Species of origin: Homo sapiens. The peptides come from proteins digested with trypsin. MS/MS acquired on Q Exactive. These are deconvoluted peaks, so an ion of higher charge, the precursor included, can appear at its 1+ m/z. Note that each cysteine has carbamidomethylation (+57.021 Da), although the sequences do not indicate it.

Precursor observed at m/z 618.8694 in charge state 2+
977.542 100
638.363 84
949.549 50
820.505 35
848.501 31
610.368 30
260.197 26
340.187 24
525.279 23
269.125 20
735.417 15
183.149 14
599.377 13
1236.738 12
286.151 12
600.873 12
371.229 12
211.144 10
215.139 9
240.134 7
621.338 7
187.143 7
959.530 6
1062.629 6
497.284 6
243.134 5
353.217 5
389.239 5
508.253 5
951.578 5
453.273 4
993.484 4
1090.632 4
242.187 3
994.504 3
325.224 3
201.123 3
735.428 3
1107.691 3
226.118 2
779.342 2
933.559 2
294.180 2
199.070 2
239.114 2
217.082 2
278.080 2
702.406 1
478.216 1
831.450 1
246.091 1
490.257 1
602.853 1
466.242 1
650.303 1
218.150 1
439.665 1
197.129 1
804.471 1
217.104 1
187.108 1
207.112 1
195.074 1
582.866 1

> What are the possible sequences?
ERPAAIPIEIK
Assignment confidence: 99%
Next best: nothing close

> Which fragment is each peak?
183.149 -> int. IP-CO, 211.144 -> int. IP, 215.139 -> int. IE-CO, 240.134 -> int. PAA, 242.187 -> y2-H2O, 243.134 -> int. IE, 260.197 -> y2, 269.125 -> b2-NH3, 286.151 -> b2, 340.187 -> int. PIE, 353.217 -> int. PAAI, 371.229 -> y3-H2O, 389.239 -> y3, 453.273 -> int. IPIE, 497.284 -> a5, 508.253 -> b5-NH3, 525.279 -> b5, 599.377 -> y5, 610.368 -> a6, 621.338 -> b6-NH3, 638.363 -> b6, 735.417 -> b7, 820.505 -> a8, 848.501 -> b8, 949.549 -> a9, 959.530 -> b9-H2O, 977.542 -> b9, 1062.629 -> a10, 1090.632 -> b10, 1107.691 -> y10, 1236.738 -> prec